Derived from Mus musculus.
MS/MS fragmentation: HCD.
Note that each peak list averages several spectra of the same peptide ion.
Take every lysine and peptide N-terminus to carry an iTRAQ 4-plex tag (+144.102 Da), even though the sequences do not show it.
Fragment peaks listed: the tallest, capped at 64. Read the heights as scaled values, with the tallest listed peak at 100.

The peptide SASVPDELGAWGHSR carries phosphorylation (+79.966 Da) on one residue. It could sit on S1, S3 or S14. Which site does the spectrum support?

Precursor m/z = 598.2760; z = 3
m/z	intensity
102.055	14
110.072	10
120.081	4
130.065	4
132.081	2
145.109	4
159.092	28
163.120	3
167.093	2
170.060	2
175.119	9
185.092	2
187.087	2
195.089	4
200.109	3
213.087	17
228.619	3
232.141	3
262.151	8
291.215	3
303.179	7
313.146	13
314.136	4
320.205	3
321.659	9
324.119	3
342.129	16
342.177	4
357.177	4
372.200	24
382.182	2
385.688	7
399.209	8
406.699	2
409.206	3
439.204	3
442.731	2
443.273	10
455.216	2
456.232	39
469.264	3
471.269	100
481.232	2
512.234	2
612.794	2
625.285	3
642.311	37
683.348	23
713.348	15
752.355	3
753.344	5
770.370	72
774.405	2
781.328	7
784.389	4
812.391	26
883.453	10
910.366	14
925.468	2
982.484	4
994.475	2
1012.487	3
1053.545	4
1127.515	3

The modification lies on S3, hence SAS(+79.97)VPDELGAWGHSR. Fits S3, not S1: b1 at 232.141 and b2 at 303.179. Modification at S3 explains y4 at 456.232, y5 at 642.311 and y7 at 770.370; modification at S14 does not.

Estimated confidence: 99%
Assigned peaks: {"y1": 175.119, "y2": 262.151, "y3": 399.209, "y3++": 200.109, "y4": 456.232, "y4++": 228.619, "y5": 642.311, "y5++": 321.659, "y6": 713.348, "y6++": 357.177, "y7": 770.370, "y7++": 385.688, "y8": 883.453, "y9": 1012.487, "y10": 1127.515, "y11++": 612.794, "b1": 232.141, "b2": 303.179, "b6": 781.328, "b7": 910.366, "y3-NH3": 382.182, "y4-NH3": 439.204, "y5-NH3": 625.285, "y5-NH3++": 313.146, "y7-H2O": 752.355, "y7-NH3": 753.344, "b3-H3PO4": 372.200, "b4-H3PO4": 471.269, "b6-H3PO4": 683.348, "b7-H3PO4": 812.391, "b8-H3PO4": 925.468, "internal-GH-CO": 167.093, "internal-PD-CO": 185.092, "internal-GH": 195.089, "internal-PD": 213.087, "internal-PDE-H2O": 324.119, "internal-PDE": 342.129, "internal-PDEL": 455.216, "internal-PDELG": 512.234, "imm. E": 102.055, "imm. H": 110.072, "imm. W": 159.092, "tag ion": 145.109}